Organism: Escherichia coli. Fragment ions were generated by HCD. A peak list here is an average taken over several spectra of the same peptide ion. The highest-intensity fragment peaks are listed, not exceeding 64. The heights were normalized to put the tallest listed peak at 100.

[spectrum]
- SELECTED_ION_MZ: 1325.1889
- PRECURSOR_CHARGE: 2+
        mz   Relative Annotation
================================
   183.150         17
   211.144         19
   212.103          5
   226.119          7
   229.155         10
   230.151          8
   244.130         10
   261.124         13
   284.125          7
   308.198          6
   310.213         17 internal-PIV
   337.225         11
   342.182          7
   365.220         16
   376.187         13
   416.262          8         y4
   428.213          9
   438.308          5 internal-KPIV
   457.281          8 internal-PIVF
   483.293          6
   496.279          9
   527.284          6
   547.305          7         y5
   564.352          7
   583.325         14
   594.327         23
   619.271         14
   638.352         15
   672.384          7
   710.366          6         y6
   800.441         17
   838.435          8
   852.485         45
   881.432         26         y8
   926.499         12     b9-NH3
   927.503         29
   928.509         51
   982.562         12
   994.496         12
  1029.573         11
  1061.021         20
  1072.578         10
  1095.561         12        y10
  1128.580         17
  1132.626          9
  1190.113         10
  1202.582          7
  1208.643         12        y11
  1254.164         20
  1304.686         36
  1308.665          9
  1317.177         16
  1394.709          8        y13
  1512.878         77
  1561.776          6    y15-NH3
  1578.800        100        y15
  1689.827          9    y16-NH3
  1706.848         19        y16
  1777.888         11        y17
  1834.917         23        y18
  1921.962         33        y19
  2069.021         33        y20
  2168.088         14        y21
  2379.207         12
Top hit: (+42.01)-TKPIVFSGAQPSGELTIGNYMGALR (very likely); else TK(+42.01)PIVFSGAQPSGELTIGNYMGALR (long shot)
The doubt is over which residue is modified.
Elemental formula: C118H189N31O36S; Explained intensity: 35%; Bond coverage: 14 of 24; Protein: Tryptophan--tRNA ligase (trpS, P00954); Residues: 2-26; Protein's organism: Escherichia coli; Order taken from the database: T1-I4, P11-S12, G13-E14, T16-I17, G18-N19, G22-R25